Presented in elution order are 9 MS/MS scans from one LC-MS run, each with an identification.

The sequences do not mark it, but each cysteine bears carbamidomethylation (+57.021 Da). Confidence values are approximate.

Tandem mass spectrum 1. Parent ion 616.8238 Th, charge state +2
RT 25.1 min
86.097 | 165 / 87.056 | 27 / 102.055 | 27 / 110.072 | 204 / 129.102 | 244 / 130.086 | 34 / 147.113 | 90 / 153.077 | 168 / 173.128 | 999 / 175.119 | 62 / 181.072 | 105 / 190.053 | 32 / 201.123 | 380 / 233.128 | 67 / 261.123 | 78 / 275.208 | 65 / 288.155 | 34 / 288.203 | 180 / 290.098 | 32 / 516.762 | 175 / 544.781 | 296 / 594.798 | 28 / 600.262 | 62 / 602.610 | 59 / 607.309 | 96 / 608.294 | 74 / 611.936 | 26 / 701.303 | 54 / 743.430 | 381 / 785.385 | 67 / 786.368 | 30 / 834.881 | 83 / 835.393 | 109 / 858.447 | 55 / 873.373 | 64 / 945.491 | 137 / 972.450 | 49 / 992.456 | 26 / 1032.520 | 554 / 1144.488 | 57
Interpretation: SISSDPLEEKK
How sure: high
Modified residues: none | Intensity explained: 61% | Protein's organism: Homo sapiens | Neutral mass: 1231.633 Da
Fragment assignments: 173.13 a2; 1032.52 y9; 743.43 y6; 201.12 b2; 129.10 y1-H2O; 516.76 y9(2+); 86.10 Imm-L/I; 945.49 y8; 147.11 y1; 275.21 y2; 288.16 b3; 130.09 y1-NH3; 290.10 int SSD; 102.06 Imm-E

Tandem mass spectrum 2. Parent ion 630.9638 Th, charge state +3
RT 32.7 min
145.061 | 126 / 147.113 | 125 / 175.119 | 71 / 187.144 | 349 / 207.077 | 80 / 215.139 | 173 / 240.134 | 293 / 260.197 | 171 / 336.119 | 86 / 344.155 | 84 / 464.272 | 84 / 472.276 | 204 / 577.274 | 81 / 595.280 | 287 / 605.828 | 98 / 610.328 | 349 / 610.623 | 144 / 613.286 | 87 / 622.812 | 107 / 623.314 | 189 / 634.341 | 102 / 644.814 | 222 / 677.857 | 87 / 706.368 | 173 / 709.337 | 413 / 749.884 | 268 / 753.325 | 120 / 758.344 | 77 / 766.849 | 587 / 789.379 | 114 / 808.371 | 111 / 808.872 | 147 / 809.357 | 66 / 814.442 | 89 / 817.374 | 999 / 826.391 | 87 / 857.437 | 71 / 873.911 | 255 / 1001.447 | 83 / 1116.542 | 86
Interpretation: [Carbamyl]-TLTDEVNSPDSDRRDK
How sure: fairly high
Modified residues: carbamylation on the N-terminus | Intensity explained: 56% | Protein's organism: Homo sapiens | Neutral mass: 1889.870 Da
Fragment assignments: 817.37 y14(2+); 766.85 y13(2+); 709.34 y12(2+); 187.14 int LT-CO; 240.13 b2-H2O; 595.28 y10(2+); 873.91 y15(2+); 644.81 y11(2+); 215.14 int LT; 808.87 y14-H2O(2+) iso1; 145.06 b1; 147.11 y1; 808.37 y14-H2O(2+)

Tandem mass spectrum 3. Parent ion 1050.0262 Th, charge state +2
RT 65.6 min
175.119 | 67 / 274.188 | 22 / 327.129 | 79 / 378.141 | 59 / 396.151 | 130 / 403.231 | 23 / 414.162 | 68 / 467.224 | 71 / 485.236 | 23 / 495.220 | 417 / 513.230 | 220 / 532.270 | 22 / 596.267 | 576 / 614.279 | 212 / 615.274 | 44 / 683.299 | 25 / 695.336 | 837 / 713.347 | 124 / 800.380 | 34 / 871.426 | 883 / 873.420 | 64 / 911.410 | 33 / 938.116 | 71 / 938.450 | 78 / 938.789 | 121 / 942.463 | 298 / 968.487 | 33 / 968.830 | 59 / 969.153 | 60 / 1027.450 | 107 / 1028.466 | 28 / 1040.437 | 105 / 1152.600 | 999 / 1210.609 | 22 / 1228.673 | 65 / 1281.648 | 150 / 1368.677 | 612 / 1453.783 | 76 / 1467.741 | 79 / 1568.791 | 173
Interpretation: QQSSVTVSEPLAPNQEEVR isolated at M+1
How sure: fairly high
Modified residues: none | Intensity explained: 57% | Protein's organism: Homo sapiens | Neutral mass: 2098.038 Da (M+1 peak)
Fragment assignments: 1152.60 y10; 871.43 y7; 1368.68 y12; 942.46 y8; 513.23 b5-NH3; 614.28 b6-NH3; 1568.79 y14; 1281.65 y11; 713.35 b7-NH3; 327.13 b3-NH3; 1467.74 y13; 414.16 b4-NH3; 175.12 y1; 800.38 b8-NH3; 403.23 y3; 274.19 y2; 532.27 y4

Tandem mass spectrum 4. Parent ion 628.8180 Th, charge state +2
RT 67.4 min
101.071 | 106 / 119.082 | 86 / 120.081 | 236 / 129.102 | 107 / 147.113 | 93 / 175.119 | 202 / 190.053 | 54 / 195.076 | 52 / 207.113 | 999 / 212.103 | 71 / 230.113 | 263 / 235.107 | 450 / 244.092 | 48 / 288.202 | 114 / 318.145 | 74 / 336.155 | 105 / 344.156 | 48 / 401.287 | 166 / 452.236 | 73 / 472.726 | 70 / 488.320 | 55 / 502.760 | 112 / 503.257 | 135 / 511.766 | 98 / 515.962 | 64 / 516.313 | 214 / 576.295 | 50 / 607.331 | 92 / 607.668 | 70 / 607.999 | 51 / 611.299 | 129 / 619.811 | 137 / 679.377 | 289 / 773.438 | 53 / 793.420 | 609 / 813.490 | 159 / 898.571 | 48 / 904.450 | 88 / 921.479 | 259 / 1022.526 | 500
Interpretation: SFTQNYDLLR
How sure: high
Modified residues: none | Intensity explained: 81% | Protein's organism: Homo sapiens | Neutral mass: 1255.621 Da
Fragment assignments: 207.11 a2; 793.42 y6; 1022.53 y8; 235.11 b2; 679.38 y5; 230.11 int TQ; 921.48 y7; 120.08 Imm-F; 516.31 y4; 175.12 y1; 401.29 y3; 619.81 precursor-H2O(2+); 503.26 y8-NH3(2+); 288.20 y2; 502.76 y8-H2O(2+); 101.07 Imm-Q; 336.16 b3; 511.77 y8(2+); 904.45 y7-NH3; 318.15 b3-H2O; 452.24 y7-H2O(2+); 212.10 int TQ-H2O; 576.30 y9-H2O(2+); 344.16 int TQN

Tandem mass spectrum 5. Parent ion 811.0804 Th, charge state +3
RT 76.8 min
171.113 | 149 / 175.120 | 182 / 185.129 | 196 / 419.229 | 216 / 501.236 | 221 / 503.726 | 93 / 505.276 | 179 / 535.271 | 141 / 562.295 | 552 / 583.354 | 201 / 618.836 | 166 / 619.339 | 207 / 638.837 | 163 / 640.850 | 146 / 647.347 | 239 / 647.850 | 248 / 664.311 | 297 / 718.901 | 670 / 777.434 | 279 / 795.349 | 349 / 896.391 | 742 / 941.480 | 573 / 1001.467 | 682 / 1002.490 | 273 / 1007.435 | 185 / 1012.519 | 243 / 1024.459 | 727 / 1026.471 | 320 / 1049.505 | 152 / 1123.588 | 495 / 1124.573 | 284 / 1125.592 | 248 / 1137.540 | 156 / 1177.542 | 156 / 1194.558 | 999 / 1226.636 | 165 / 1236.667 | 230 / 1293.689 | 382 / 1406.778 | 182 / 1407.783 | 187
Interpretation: ALIERPSQNNIGIQTMECSLR isolated at M+1
How sure: fairly high
Modified residues: only the fixed ones | Intensity explained: 66% | Protein's organism: Homo sapiens | Neutral mass: 2430.219 Da (M+1 peak)
Fragment assignments: 1194.56 y10; 896.39 y7; 1024.46 y8; 562.30 b10(2+); 1123.59 b10; 1293.69 b12; 795.35 y6; 664.31 y5; 1002.49 y17(2+); 647.85 b12(2+) iso1; 647.35 b12(2+); 1236.67 b11; 619.34 b11(2+) iso1; 583.35 b5; 185.13 b2; 1407.78 b13 iso1; 1007.44 y8-NH3; 175.12 y1; 1406.78 b13; 505.28 b9(2+); 618.84 b11(2+); 638.84 b12-NH3(2+); 1177.54 y10-NH3; 1137.54 y9; 171.11 int IG; 535.27 y4; 503.73 y8-H2O(2+)

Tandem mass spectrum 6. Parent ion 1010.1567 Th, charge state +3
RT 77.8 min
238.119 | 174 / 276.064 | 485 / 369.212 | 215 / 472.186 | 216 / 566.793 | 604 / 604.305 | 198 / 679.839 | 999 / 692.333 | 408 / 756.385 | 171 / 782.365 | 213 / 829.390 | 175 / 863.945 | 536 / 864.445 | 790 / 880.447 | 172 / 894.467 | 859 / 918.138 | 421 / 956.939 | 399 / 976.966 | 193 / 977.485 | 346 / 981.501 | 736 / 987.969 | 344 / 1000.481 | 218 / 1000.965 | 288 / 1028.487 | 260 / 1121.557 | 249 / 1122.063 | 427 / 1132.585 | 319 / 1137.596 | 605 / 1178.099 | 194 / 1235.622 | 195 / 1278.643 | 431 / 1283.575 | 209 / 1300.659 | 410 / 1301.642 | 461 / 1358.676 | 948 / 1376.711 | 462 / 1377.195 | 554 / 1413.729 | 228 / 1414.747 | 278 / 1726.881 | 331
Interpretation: DCPVSNINNSSIPSALPEPMTASEAAARK isolated at M+1
How sure: fairly high
Modified residues: only the fixed ones | Intensity explained: 50% | Protein's organism: Homo sapiens | Neutral mass: 3027.448 Da (M+1 peak)
Fragment assignments: 679.84 y13(2+); 1358.68 y13; 864.45 y17(2+) iso1; 566.79 y11(2+); 863.95 y17(2+); 276.06 b2; 1376.71 y27(2+); 1278.64 y25(2+); 1122.06 y22(2+) iso1; 918.14 y27(3+); 1726.88 y17; 1132.59 y11; 1121.56 y22(2+); 472.19 b4; 369.21 int IPSA; 1283.58 b12-H2O; 1178.10 y23(2+)

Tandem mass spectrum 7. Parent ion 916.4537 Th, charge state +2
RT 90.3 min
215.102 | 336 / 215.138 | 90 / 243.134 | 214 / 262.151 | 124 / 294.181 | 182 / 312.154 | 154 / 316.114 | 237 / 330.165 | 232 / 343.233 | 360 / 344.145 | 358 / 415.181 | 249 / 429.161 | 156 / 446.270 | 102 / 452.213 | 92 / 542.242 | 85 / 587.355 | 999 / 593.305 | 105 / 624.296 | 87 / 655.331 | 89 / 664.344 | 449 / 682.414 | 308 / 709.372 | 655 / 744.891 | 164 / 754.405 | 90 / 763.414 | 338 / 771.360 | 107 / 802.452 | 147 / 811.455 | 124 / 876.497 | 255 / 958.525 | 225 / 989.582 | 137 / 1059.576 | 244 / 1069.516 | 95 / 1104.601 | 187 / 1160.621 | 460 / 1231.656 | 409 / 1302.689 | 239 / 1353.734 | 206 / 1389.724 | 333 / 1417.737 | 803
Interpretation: VDEAPSEDLLVAM[Oxidation]ALSR
How sure: fairly high
Modified residues: oxidation on M13 | Intensity explained: 49% | Protein's organism: Homo sapiens | Neutral mass: 1830.893 Da
Fragment assignments: 1417.74 y13; 709.37 y13(2+); 664.34 y6; 344.15 b3; 763.41 y7; 215.10 b2; 876.50 y8; 415.18 b4; 316.11 int DEA; 1353.73 y13-CH4SO; 1104.60 y10; 744.89 y14(2+); 429.16 int PSED; 989.58 y9; 262.15 y2; 593.31 y5; 446.27 y4; 655.33 int PSEDLL; 542.24 int PSEDL

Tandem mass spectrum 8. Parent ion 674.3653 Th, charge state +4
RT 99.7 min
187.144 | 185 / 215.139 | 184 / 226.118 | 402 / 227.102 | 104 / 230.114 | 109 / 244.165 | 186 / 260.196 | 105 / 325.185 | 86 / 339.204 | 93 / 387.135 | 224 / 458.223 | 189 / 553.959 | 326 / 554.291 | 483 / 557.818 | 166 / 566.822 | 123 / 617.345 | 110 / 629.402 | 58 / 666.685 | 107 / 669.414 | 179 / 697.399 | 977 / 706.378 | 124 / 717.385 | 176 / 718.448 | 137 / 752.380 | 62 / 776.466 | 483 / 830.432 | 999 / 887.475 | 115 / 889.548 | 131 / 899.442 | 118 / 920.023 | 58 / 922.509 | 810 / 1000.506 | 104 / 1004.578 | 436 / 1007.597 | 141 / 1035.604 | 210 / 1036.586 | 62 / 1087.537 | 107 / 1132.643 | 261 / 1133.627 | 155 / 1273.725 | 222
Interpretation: [Carbamyl]-TLRPSVPQIPECPICGKPFLTLK
How sure: fairly high
Modified residues: carbamylation on the N-terminus | Intensity explained: 70% | Protein's organism: Homo sapiens | Neutral mass: 2693.432 Da
Fragment assignments: 830.43 y14(2+); 697.40 b6; 922.51 b8; 554.29 y14(3+) iso1; 226.12 int PQ; 553.96 y14(3+); 1132.64 b10; 387.14 int PEC; 1273.73 y11; 1035.60 b9; 187.14 int LT-CO; 215.14 int LT; 717.39 y12(2+); 557.82 b10-H2O(2+); 1007.60 a9; 718.45 y6; 566.82 b10(2+); 666.69 y17(3+); 260.20 y2; 227.10 int PE; 339.20 int PQI; 325.19 int VPQ

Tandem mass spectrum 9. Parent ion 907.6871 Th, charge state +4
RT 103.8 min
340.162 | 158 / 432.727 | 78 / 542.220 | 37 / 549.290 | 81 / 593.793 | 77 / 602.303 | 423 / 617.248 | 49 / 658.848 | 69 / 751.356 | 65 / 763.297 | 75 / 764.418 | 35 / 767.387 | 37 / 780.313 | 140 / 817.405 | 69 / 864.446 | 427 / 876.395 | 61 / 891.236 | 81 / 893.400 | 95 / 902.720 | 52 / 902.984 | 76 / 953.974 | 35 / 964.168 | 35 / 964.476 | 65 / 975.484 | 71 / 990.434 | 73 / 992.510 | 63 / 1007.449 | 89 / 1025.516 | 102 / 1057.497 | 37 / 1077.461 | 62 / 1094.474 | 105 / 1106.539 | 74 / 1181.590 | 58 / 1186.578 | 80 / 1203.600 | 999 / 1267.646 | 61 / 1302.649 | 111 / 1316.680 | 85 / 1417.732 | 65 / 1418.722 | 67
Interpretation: TSQNDAYLNSPSLNFVTDNQTLPNQPAFSSIDK isolated at M+1
How sure: fairly high
Modified residues: none | Intensity explained: 77% | Protein's organism: Homo sapiens | Neutral mass: 3626.719 Da (M+1 peak)
Fragment assignments: 1203.60 y11; 864.45 y8; 602.30 y11(2+); 340.16 y6-NH3(2+); 780.31 b7; 1094.47 b10; 893.40 b8; 1007.45 b9; 1316.68 y12; 549.29 y5; 1186.58 y11-NH3; 432.73 y8(2+); 593.79 y11-NH3(2+); 763.30 b7-NH3; 1106.54 y10; 990.43 b9-NH3; 975.48 y9-NH3; 658.85 y12(2+); 1417.73 y13; 992.51 y9; 1077.46 b10-NH3; 617.25 b6; 767.39 y7

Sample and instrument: Sample organism: Homo sapiens. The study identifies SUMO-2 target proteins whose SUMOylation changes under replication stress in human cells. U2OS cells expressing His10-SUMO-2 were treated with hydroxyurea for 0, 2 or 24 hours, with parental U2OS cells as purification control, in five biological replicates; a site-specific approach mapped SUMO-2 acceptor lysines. Experimental condition: strain: U2OS; treatment: untreated; time: 0 h; extract: His10-SUMO-2 conjugate purification (denaturing). Proteolytic enzyme: trypsin. Fragmentation by HCD.